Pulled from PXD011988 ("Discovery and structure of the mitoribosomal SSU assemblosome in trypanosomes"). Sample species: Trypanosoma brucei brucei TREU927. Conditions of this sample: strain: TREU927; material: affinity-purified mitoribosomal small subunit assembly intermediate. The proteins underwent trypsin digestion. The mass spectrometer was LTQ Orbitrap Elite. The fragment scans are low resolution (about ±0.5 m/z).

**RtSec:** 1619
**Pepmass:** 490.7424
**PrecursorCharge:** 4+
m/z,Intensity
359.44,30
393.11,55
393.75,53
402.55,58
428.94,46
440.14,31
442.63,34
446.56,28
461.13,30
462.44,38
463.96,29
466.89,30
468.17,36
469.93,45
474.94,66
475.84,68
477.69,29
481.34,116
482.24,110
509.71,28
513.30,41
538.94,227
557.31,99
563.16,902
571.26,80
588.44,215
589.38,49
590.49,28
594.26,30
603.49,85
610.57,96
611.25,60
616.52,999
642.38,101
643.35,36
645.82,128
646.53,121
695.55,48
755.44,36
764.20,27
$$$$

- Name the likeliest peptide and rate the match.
  LC[+57.0215]C[+57.0215]HVDVPSHIELQPR
Assignment confidence: high, 99%

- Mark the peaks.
  - y4, 513.30
- y5, 642.38
- y6, 755.44
- y9 2+, 538.94
- y10 2+, 588.44
- y11 2+, 645.82
- y12 2+, 695.55
- y14 3+, 563.16
- y15 3+, 616.52
- b4, 571.26
- b10 2+, 603.49
- y8-H2O 2+, 481.34
- y5 isotope, 643.35